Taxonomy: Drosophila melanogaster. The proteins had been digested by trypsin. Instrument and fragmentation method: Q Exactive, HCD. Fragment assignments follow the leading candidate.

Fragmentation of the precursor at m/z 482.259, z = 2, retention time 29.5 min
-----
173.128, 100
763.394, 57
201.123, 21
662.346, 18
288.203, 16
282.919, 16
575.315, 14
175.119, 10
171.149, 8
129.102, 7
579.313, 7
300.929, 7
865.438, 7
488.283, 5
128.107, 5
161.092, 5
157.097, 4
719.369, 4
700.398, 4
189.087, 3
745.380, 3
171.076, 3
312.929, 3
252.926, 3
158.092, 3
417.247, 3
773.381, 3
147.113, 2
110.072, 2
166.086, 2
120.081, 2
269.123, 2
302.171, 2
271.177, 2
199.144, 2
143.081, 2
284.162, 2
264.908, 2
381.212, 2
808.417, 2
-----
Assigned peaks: {"175.119": "y1", "288.203": "y2", "417.247": "y3", "488.283": "y4", "575.315": "y5", "662.346": "y6", "763.394": "y7", "201.123": "b2", "302.171": "b3", "158.092": "y1-NH3", "271.177": "y2-NH3", "745.380": "y7-H2O", "284.162": "b3-H2O", "173.128": "a2", "161.092": "internal TS-CO", "171.076": "internal TS-H2O", "189.087": "internal TS"}
Assignment: SITSSAEIR, 0.99
Molecular formula: C39H70N12O16
Explained intensity: 73%
Cleavages seen: 7 of 8
Residues the ladder does not order: S1-I2